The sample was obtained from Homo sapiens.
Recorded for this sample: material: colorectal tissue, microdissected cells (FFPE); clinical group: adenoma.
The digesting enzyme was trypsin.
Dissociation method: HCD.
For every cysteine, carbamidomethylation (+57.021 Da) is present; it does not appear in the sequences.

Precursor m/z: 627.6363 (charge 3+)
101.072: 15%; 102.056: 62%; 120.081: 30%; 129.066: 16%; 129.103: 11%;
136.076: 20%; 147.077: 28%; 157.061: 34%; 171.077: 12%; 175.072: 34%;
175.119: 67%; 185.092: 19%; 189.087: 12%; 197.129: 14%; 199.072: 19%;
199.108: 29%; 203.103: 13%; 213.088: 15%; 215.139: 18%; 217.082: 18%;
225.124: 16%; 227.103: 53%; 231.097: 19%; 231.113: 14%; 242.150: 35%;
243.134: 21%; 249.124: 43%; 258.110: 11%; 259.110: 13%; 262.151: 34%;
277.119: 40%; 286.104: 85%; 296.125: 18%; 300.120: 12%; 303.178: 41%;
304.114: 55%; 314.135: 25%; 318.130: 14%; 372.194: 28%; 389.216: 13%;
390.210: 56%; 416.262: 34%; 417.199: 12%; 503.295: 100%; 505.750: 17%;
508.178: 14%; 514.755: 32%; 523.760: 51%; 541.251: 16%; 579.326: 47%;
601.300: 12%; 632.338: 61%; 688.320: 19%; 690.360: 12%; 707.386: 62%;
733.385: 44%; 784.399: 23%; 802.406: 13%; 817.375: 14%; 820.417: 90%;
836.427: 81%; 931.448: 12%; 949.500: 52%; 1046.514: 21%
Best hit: EFLQTESPESTELQSR
Reliability: secure
Formula: C79H125N21O32
Mass error: +3.8 ppm
Intensity explained: 59%
From protein: Nesprin-2 (SYNE2, Q8WXH0)
Position in protein: 6619-6634
Organism: Homo sapiens
Neutral mass: 1879.887 Da
Residues whose order the peaks leave open: E1-F2, L3-S7, P8-E9, L13-Q14
Marked peaks: 503.295: y4+ | 820.417: y7+ | 175.119: y1+ | 102.056: a1+ | 632.338: y5+ | 227.103: int(PE) | 523.760: y9++ | 733.385: y6+ | 249.124: a2+ | 277.119: b2+ | 242.150: int(LQ) | 262.151: y2+ | 514.755: y9-H2O++ | 120.081: immonium F | 199.108: int(PE-CO) | 372.194: b3-H2O+ | 314.135: int(ESP) | 1046.514: y9+ | 243.134: int(EL) | 199.072: int(ES-H2O) | 231.097: int(TE) | 185.092: int(SP) | 296.125: int(ESP-H2O) | 215.139: int(EL-CO) | 217.082: int(ES) | 225.124: int(EL-H2O) | 101.072: immonium Q | 213.088: int(TE-H2O) | 817.375: b7-H2O+ | 318.130: int(TES) | 389.216: int(FLQ) | 259.110: b2-H2O+ | 203.103: int(TE-CO) | 802.406: y7-H2O+ | 931.448: y8-H2O+ | 601.300: b5-H2O+ | 171.077: int(ST-H2O) | 189.087: int(ST) | 300.120: int(TES-H2O)